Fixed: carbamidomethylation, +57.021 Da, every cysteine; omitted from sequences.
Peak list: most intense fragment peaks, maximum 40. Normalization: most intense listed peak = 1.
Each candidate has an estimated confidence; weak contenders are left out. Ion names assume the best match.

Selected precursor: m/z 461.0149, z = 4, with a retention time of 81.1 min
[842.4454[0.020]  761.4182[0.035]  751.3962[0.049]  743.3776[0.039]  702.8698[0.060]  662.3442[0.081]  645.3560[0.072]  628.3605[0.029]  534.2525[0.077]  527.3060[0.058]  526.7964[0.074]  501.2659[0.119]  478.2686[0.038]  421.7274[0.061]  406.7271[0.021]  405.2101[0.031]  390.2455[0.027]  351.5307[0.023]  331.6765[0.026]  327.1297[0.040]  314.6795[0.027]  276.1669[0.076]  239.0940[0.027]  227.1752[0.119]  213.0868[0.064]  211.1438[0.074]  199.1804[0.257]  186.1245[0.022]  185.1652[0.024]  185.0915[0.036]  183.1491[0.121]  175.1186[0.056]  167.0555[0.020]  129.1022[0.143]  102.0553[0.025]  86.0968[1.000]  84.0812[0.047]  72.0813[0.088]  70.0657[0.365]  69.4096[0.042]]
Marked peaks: 175.1186 [y1] | 276.1669 [y2] | 405.2101 [y3] | 534.2525 [y4] | 662.3442 [y5] | 331.6765 [y5 2+] | 761.4182 [y6] | 645.3560 [y11 2+] | 702.8698 [y12 2+] | 751.3962 [y13 2+] | 501.2659 [y13 3+] | 227.1752 [b2] | 199.1804 [a2] | 183.1491 [IP-CO internal] | 185.0915 [PD-CO internal] | 186.1245 [GK internal] | 211.1438 [IP internal] | 213.0868 [PD internal] | 70.0657 [imm(P)] | 72.0813 [imm(V)] | 84.0812 [imm(K-NH3)] | 86.0968 [imm(L/I)] | 102.0553 [imm(E)]
Likeliest peptide: LLIPDGKETLVKEETR, 99%
Molecular formula: C81H141N21O27 | Cleavages seen: 10 of 15 | Protein match: Advanced glycosylation end product-specific receptor (Ager, Q62151) | Location: 162-177 | Protein's organism: Mus musculus
Likely interfering peptide: ETNLESLPLVDTHSKR (4+, m/z 460.50): 390.2455 [y3] | 527.3060 [y4] | 743.3776 [y6] | 842.4454 [y7]

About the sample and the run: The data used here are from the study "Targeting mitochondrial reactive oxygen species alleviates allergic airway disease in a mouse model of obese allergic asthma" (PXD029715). Species listed for the study: Bos taurus and Mus musculus. Experimental condition: material: lung tissue; extract: DCP-Bio1 pull-down of cysteine-sulfenylated proteins. Proteins were digested with trypsin. Acquisition was done on Q Exactive Plus.